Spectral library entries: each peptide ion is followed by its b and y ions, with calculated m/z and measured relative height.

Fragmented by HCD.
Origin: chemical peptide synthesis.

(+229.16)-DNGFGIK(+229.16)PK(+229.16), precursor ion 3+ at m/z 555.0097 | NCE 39
345.197 = 100.00 b1
659.916 = 72.02 y8++
473.328 = 66.99 y2
595.850 = 25.00 b7++
376.276 = 13.00 y1
415.797 = 12.00 y3++
500.850 = 12.00 y5++
602.895 = 10.00 y7++
720.351 = 8.00 b5
833.435 = 7.00 b6
472.339 = 6.00 y4++
459.240 = 5.00 b2
516.262 = 5.00 b3
574.384 = 5.00 y6++
663.330 = 5.00 b4
830.586 = 5.00 y3
1000.692 = 3.00 y5
1190.693 = 1.00 b7

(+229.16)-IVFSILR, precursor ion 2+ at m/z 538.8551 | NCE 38
175.119 = 100.00 y1
676.423 = 60.99 b4
343.254 = 37.01 b1
734.456 = 37.01 y6
789.507 = 36.01 b5
442.323 = 23.00 b2
589.391 = 18.99 b3
635.388 = 16.00 y5
902.591 = 15.00 b6
288.203 = 7.00 y2
488.319 = 6.00 y4
401.287 = 2.00 y3

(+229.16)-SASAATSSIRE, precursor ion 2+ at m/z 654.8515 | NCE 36
581.325 = 100.00 b10++
892.457 = 64.01 b8
617.346 = 62.01 b5
317.202 = 60.01 b1
921.464 = 50.00 y9
388.239 = 43.99 b2
992.501 = 43.99 y10
718.393 = 39.99 b6
546.308 = 37.99 b4
805.425 = 37.01 b7
475.271 = 30.00 b3
763.394 = 25.00 y7
304.162 = 21.00 y2
834.432 = 20.00 y8
692.357 = 17.00 y6
417.246 = 15.00 y3